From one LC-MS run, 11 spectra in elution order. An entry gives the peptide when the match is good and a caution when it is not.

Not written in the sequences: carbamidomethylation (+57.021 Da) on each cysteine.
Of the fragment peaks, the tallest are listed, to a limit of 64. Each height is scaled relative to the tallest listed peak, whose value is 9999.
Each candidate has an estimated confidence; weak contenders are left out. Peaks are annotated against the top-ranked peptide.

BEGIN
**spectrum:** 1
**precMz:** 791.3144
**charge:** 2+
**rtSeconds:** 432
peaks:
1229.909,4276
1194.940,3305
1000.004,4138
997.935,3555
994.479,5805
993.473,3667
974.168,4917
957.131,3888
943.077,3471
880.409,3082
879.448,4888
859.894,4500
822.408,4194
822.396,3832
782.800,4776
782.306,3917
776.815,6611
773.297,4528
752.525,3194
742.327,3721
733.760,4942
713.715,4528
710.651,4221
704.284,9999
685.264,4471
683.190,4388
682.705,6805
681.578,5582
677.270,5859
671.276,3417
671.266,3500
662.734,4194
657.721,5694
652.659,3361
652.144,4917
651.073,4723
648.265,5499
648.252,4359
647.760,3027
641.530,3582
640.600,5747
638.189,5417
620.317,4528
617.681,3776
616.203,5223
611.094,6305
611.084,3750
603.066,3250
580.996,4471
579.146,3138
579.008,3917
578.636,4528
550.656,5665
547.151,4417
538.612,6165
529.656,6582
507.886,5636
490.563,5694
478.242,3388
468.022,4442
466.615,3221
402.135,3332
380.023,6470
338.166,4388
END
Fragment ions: {"822.396": "y9", "993.473": "y12 +GGG", "704.284": "y16++", "742.327": "precursor-H3PO4++", "782.306": "precursor-H2O++", "782.800": "precursor-NH3++"}
Plausible peptides:
#1 SSGGGY[+79.9663]GGGPAGGHGGNR (very low, 35%)
#2 S[+79.9663]SGGGYGGGPAGGHGGNR (very low, 20%)

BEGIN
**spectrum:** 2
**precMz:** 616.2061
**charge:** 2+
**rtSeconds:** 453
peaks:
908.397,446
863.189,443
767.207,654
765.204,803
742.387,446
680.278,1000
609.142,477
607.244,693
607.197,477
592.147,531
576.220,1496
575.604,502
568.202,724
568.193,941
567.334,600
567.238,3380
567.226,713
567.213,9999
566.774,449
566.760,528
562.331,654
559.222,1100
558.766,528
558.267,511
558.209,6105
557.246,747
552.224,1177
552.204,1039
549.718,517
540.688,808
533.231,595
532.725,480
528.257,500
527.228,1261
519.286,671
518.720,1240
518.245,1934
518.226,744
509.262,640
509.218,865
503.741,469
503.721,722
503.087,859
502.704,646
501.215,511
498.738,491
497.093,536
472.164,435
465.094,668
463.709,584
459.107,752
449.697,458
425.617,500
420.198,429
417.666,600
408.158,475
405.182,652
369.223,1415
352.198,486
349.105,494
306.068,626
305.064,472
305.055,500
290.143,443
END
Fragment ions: {"369.223": "y3 +PPR", "680.278": "y6 +GSS[+79.9663]", "305.064": "b2 +HS[+79.9663]", "465.094": "b3 +C", "609.142": "b5 +SG", "863.189": "b7 +SS[+79.9663]", "352.198": "y3-NH3", "765.204": "b7-H3PO4", "567.213": "precursor-H3PO4++", "607.197": "precursor-H2O++"}
Plausible peptides:
#1 HS[+79.9663]CSGSS[+79.9663]PPR (medium, 75%)
#2 HS[+79.9663]CSGS[+79.9663]SPPR (very low, 10%)
#3 HS[+79.9663]CS[+79.9663]GSSPPR (very low, 5%)
#4 HSCS[+79.9663]GSS[+79.9663]PPR (very low, 5%)
Protein: Serine/arginine repetitive matrix protein 2 (SRRM2, Q9UQ35); Protein positions: 889-898

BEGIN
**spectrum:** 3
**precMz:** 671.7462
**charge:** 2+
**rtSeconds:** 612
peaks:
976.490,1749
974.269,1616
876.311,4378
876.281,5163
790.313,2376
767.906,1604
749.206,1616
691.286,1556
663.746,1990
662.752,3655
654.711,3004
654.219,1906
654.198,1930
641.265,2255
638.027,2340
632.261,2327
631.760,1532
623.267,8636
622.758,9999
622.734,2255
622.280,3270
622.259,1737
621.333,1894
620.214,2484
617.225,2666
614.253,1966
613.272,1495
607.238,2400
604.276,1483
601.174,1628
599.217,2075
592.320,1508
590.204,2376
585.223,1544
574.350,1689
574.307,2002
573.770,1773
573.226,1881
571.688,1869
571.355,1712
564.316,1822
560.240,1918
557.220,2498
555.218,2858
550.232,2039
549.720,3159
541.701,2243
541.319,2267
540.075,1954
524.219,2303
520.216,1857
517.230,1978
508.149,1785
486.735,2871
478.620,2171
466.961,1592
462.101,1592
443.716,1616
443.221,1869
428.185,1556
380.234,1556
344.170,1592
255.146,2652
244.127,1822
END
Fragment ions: {"974.269": "b9", "255.146": "y2-NH3", "592.320": "y6-H3PO4", "555.218": "b6-H3PO4", "876.281": "b9-H3PO4", "622.758": "precursor-H3PO4++", "662.752": "precursor-H2O++"}
Plausible peptides:
#1 SSSSHS[+79.9663]PGS[+79.9663]PPR (low, 50%)

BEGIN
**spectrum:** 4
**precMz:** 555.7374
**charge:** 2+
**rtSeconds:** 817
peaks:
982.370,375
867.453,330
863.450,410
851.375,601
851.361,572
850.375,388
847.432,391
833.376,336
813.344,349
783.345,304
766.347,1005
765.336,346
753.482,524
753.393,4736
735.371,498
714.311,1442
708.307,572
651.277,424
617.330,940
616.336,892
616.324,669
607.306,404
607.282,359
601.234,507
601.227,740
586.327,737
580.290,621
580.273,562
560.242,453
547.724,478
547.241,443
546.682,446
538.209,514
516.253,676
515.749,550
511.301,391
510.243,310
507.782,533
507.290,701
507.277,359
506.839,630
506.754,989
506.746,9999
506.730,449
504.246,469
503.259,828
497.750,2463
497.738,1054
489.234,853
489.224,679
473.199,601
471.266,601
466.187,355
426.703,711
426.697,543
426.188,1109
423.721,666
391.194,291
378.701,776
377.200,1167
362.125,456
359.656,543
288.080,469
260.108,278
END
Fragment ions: {"601.227": "y5", "714.311": "y6 +L", "851.361": "y7 +H", "426.188": "y7++", "260.108": "b2 +MQ", "510.243": "b4 +HL", "783.345": "b7 +SEG", "616.324": "y6-H3PO4", "753.393": "y7-H3PO4", "377.200": "y7-H3PO4++", "708.307": "b6-H2O", "765.336": "b7-H2O", "506.746": "precursor-H3PO4++"}
Plausible peptides:
#1 MQHLSEGT[+79.9663]K (medium, 80%)
#2 MQHLS[+79.9663]EGTK (very low, 20%)
Protein: Acyl-CoA-binding domain-containing protein 5 (ACBD5, Q5T8D3); Protein positions: 414-422

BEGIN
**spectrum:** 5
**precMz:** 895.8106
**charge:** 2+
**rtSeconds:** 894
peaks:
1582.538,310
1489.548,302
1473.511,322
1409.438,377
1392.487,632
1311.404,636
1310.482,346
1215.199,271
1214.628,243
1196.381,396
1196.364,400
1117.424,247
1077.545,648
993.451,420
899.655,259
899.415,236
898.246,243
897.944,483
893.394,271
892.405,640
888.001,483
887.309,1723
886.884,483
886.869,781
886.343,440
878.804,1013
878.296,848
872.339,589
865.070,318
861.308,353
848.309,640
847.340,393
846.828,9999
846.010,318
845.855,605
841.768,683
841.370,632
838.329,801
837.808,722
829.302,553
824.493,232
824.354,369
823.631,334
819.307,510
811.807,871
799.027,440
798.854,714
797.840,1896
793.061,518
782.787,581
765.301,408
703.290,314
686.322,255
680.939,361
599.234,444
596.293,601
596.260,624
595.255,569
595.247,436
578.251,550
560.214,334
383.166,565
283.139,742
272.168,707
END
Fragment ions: {"1196.381": "y10", "1311.404": "y11 +D", "1582.538": "y14 +SSP", "383.166": "b4", "595.247": "b6 +PD", "560.214": "y5-NH3", "703.290": "y7-H3PO4", "1310.482": "y12-H3PO4", "1196.364": "b11-H2O", "846.828": "precursor-H3PO4++", "887.309": "precursor-NH3++"}
Plausible peptides:
#1 AHSSPDLDS[+79.9663]GS[+79.9663]EEDGK (fairly high, 90%)
Modifications: phosphorylation on S9 and phosphorylation on S11; Protein: Leucine-rich repeats and immunoglobulin-like domains protein 3 (LRIG3, Q6UXM1); Protein positions: 1071-1086

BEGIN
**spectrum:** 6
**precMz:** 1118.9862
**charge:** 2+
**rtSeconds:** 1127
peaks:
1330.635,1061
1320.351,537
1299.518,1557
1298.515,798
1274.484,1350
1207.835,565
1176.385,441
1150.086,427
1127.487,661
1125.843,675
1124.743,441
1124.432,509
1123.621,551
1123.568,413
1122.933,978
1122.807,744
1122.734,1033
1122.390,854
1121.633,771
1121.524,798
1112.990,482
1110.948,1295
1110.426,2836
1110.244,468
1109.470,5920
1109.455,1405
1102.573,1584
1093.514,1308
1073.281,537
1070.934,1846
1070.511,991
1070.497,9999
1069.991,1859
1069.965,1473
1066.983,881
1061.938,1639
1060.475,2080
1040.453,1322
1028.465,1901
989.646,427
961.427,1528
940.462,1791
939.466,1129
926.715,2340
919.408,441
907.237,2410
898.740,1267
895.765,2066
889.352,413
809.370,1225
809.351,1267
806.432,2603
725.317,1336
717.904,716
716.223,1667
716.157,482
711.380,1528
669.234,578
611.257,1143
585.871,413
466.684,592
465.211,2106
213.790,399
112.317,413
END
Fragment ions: {"611.257": "y5", "809.351": "y7 +PT", "1298.515": "y12", "939.466": "b9", "1093.514": "b11 +PG", "711.380": "y7-H3PO4", "1330.635": "b14-H3PO4", "1069.991": "precursor-H3PO4++"}
Plausible peptides:
#1 TEEARPSPAPGPGT[+79.9663]PTGT[+79.9663]PTR (very low, 30%)
#2 TEEARPSPAPGPGT[+79.9663]PTGTPT[+79.9663]R (very low, 20%)

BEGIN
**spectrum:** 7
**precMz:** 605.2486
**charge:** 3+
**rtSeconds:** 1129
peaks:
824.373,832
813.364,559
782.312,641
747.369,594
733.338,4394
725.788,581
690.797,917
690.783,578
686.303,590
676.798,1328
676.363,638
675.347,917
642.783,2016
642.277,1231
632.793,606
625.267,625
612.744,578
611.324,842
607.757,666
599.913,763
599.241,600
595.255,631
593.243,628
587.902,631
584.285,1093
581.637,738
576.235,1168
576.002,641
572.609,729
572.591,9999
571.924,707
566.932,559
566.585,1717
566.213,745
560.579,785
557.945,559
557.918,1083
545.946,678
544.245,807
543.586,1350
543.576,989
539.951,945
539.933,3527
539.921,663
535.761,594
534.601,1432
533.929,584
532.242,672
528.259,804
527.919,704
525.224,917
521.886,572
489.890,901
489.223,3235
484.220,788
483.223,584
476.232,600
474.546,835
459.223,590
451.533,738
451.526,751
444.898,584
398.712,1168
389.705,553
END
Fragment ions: {"611.324": "y5", "525.224": "y9++", "642.277": "y11++ +PH", "725.788": "y12++ +S[+79.9663]", "782.312": "y13++ +I", "576.235": "y14+++ +Y", "476.232": "y9-H3PO4++", "676.798": "y12-H3PO4++", "733.338": "y13-H3PO4++", "572.591": "precursor-H3PO4+++", "599.241": "precursor-H2O+++"}
Plausible peptides:
#1 SYIS[+79.9663]PHSS[+79.9663]PSHTPTR (low, 45%)
#2 SYIS[+79.9663]PHSSPS[+79.9663]HTPTR (very low, 20%)
#3 SYIS[+79.9663]PHS[+79.9663]SPSHTPTR (very low, 20%)
Protein: Autophagy-related protein 2 homolog B (ATG2B, Q96BY7); Protein positions: 1576-1590

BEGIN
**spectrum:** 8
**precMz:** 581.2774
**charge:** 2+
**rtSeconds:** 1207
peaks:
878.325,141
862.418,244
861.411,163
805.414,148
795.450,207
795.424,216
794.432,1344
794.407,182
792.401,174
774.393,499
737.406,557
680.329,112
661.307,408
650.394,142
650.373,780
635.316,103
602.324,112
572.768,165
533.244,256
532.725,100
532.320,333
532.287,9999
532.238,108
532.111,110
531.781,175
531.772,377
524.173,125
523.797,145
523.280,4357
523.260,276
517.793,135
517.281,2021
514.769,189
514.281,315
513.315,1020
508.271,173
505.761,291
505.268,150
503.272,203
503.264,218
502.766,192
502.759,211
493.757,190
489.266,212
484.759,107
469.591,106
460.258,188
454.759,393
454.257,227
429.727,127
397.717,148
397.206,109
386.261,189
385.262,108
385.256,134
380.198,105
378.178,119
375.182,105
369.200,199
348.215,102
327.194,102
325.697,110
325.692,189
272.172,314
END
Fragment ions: {"272.172": "y2 +PR", "385.256": "y3 +L", "513.315": "y4 +Q", "650.373": "y5 +H", "325.692": "y5++", "737.406": "y6 +S", "794.432": "y7 +G", "397.717": "y7++", "454.257": "y8++ +L", "489.266": "y9-NH3++", "792.401": "b8-H3PO4", "532.287": "precursor-H3PO4++"}
Plausible peptides:
#1 S[+79.9663]SLGSHQLPR (medium, 75%)
#2 SS[+79.9663]LGSHQLPR (very low, 20%)
Protein: BAG family molecular chaperone regulator 3 (BAG3, O95817); Protein positions: 194-203

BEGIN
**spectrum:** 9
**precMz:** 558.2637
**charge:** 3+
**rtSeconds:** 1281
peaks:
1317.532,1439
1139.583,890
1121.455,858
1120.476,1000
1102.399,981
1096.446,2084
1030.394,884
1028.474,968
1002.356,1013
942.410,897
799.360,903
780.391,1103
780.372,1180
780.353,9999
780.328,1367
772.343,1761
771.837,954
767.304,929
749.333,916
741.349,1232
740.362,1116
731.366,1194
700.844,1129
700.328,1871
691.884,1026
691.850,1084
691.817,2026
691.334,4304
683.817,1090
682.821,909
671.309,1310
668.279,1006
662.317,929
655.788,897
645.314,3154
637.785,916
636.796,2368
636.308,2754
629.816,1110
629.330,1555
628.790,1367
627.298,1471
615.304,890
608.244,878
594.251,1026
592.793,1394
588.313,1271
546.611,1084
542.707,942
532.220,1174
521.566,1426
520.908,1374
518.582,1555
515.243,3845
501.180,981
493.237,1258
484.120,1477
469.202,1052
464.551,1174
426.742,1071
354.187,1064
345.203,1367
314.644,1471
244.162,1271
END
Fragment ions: {"244.162": "y2 +PK", "1028.474": "y8", "592.793": "y9++ +R", "636.308": "y10++ +S", "700.328": "y11++ +Q", "780.353": "y12++ +C", "645.314": "b5", "608.244": "b9++", "691.334": "y11-H2O++", "691.817": "y11-NH3++", "771.837": "y12-NH3++", "627.298": "b5-H2O", "314.644": "b5-NH3++", "1096.446": "b8-H2O", "655.788": "b10-H2O++", "772.343": "y12-NH3++ iso1"}
Plausible peptides:
#1 LCQSRPY[+79.9663]ETITPK (fairly high, 90%)
Modifications: phosphorylation on Y7; Protein: Zinc finger protein 318 (ZNF318, Q5VUA4); Protein positions: 1680-1692

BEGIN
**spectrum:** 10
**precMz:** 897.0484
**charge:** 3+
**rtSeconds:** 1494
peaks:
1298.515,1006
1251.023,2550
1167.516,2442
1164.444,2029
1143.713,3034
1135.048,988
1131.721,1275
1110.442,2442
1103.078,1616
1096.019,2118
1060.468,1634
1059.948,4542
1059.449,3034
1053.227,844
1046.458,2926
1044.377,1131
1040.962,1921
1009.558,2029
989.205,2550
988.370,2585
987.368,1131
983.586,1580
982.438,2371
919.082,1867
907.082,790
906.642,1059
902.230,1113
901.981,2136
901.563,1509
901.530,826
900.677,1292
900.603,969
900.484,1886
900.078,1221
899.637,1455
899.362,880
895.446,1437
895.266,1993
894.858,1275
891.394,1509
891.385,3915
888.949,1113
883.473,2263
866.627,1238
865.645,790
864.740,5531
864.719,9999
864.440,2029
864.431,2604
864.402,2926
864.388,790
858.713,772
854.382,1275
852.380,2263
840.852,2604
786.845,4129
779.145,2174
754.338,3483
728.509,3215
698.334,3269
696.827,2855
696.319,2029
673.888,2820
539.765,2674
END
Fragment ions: {"696.319": "y12++", "982.438": "y18++", "987.368": "b8", "1298.515": "b11 +PVD", "840.852": "b14++ +RPE", "1167.516": "y21-H3PO4++", "1059.449": "b19-H3PO4++", "864.388": "precursor-H3PO4+++", "891.385": "precursor-NH3+++", "696.827": "y12++ iso1", "1059.948": "b19-H3PO4++ iso1"}
Plausible peptides:
#1 TRS[+79.9663]WDSSSPVDRPEPEAAS[+79.9663]PTTR (low, 40%)
#2 TRSWDSSS[+79.9663]PVDRPEPEAAS[+79.9663]PTTR (very low, 15%)
#3 TRSWDS[+79.9663]SSPVDRPEPEAAS[+79.9663]PTTR (very low, 10%)
#4 T[+79.9663]RSWDSSSPVDRPEPEAAS[+79.9663]PTTR (very low, 5%)

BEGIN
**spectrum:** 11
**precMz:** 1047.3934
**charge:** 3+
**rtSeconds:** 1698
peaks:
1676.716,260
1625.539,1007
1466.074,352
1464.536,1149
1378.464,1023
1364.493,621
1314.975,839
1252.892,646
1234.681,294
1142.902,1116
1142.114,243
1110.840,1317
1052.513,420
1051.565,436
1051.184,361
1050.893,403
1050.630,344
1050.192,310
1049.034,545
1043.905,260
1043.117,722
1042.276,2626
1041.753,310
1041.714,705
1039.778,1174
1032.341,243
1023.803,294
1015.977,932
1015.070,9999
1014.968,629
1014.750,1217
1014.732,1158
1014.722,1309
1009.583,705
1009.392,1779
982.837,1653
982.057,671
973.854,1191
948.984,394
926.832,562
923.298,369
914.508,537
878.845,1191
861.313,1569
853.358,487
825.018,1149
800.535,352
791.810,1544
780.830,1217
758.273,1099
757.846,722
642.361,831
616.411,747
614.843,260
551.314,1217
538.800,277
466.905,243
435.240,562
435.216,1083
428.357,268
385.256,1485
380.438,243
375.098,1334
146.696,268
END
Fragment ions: {"385.256": "y3 +PLR", "642.361": "y5 +QE", "878.845": "y15++", "1378.464": "b23++", "1009.392": "y17-NH3++", "1014.732": "precursor-H3PO4+++", "1041.714": "precursor-NH3+++"}
Plausible peptides:
#1 S[+79.9663]QSDLDDQHDYDSVAS[+79.9663]DEDTDQEPLR (very low, 15%)
#2 S[+79.9663]QSDLDDQHDYDSVASDEDT[+79.9663]DQEPLR (very low, 10%)
#3 S[+79.9663]QSDLDDQHDY[+79.9663]DSVASDEDTDQEPLR (very low, 5%)
#4 S[+79.9663]QSDLDDQHDYDS[+79.9663]VASDEDTDQEPLR (very low, 5%)

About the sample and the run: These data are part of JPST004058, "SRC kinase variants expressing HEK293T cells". The sample was obtained from Homo sapiens. Experimental condition: strain: HEK293T; material: cell lysate; extract: TiO2 phosphopeptide enrichment. The sample was digested using trypsin.